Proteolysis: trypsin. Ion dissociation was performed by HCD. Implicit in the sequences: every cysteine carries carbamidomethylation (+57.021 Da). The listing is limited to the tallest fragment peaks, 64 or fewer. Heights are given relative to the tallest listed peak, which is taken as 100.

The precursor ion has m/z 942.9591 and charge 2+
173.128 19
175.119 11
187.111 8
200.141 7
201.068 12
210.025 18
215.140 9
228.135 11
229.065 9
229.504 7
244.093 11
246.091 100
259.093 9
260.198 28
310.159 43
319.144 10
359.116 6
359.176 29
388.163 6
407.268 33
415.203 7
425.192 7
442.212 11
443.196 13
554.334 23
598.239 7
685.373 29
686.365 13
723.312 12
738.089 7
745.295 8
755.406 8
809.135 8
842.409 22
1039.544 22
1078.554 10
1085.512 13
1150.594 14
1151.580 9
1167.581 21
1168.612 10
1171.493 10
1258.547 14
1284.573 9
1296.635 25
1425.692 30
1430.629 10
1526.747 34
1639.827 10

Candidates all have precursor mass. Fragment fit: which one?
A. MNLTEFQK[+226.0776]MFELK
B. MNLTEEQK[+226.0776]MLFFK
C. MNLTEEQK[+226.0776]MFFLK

C fits best. Number of matched b and y ions: 7 for A, 9 for B and 11 for C.

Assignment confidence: strong, 90%
Marked peaks: internal NL-CO at 200.14 | internal LT at 215.14 | internal NL at 228.14 | b2-NH3 at 229.07 | b2 at 246.09 | internal EE at 259.09 | y2 at 260.20 | b3 at 359.18 | y3 at 407.27 | b4-H2O at 442.21 | b4-NH3 at 443.20 | y4 at 554.33 | y5 at 685.37 | y6 at 1039.54 | y7-NH3 at 1150.59 | y8 at 1296.64 | y9 at 1425.69 | y10 at 1526.75 | y11 at 1639.83